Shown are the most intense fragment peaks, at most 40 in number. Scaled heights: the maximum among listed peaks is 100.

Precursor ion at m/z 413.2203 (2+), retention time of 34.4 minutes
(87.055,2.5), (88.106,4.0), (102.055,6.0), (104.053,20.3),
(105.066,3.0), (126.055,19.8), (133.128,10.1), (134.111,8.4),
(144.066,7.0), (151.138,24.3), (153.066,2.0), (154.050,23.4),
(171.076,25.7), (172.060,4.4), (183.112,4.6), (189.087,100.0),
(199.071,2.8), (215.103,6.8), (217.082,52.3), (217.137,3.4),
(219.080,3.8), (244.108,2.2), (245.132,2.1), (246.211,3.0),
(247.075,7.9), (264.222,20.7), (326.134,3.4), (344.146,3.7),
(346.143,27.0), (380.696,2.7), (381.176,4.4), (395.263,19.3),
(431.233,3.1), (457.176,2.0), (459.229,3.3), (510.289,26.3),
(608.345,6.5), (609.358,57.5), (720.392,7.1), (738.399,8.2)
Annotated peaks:
151.138  y1
264.222  y2
395.263  y3
510.289  y4
609.358  y5
738.399  y6
217.082  b2
133.128  y1-H2O
134.111  y1-NH3
246.211  y2-H2O
720.392  y6-H2O
199.071  b2-H2O
189.087  a2
215.103  VD internal
217.137  ML-CO internal
219.080  DM-CO internal
245.132  ML internal
247.075  DM internal
326.134  EVD-H2O internal
344.146  EVD internal
346.143  VDM internal
459.229  VDML internal
102.055  imm E
104.053  imm M
Match: SEVDMLK(+4.03) [very high, 99%]
Theoretical neutral mass: 824.4252 Da
Precursor mass error: +1.1 ppm
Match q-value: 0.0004

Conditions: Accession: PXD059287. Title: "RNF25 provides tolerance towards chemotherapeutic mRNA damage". The sample material stems from Homo sapiens. Experimental condition: strain: HAP1; material: cells; dose: 5 µM; time: 4 hours; extract: diGly (ubiquitin remnant) peptide enrichment. Digested with trypsin. Acquisition details: instrument Q Exactive Plus, fragmentation HCD.